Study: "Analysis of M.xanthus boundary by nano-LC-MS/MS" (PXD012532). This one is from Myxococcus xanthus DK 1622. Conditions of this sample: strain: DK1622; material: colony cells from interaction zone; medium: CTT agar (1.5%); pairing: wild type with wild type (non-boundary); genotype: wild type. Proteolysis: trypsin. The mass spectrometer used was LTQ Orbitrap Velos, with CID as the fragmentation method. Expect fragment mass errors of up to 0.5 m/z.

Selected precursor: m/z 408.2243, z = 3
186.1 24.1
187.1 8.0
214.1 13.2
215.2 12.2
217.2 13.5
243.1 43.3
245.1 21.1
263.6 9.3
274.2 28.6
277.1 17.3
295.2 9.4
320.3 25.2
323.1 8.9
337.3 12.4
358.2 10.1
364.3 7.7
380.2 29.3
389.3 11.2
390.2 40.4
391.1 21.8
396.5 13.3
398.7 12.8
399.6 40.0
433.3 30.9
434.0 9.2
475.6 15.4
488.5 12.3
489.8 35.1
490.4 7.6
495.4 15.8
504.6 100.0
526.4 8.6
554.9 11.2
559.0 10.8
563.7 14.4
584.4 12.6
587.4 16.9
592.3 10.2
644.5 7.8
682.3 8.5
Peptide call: PFIPEIHDVR
Probability correct: 0.99
Mods: none | Molecular formula: C57H87N15O15 | Calculated monoisotopic mass: 1221.6506 Da | Intensity explained: 26% | Backbone bonds with an ion: 6 of 9 | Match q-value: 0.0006 | Observed mass: 1221.651 Da | Residues whose order the peaks leave open: P1-F2, P4-E5, V9-R10
Assigned peaks:
186.1 24.1 unassigned
187.1 8.0 unassigned
214.1 13.2 unassigned
215.2 12.2 unassigned
217.2 13.5 a2
243.1 43.3 unassigned
245.1 21.1 b2
263.6 9.3 unassigned
274.2 28.6 y2
277.1 17.3 unassigned
295.2 9.4 unassigned
320.3 25.2 y5²⁺
323.1 8.9 unassigned
337.3 12.4 unassigned
358.2 10.1 b3
364.3 7.7 unassigned
380.2 29.3 unassigned
389.3 11.2 y3
390.2 40.4 unassigned
391.1 21.8 unassigned
396.5 13.3 unassigned
398.7 12.8 unassigned
399.6 40.0 unassigned
433.3 30.9 y7²⁺
434.0 9.2 unassigned
475.6 15.4 unassigned
488.5 12.3 unassigned
489.8 35.1 y8²⁺
490.4 7.6 unassigned
495.4 15.8 unassigned
504.6 100.0 unassigned
526.4 8.6 y4
554.9 11.2 unassigned
559.0 10.8 unassigned
563.7 14.4 unassigned
584.4 12.6 b5
587.4 16.9 unassigned
592.3 10.2 unassigned
644.5 7.8 unassigned
682.3 8.5 unassigned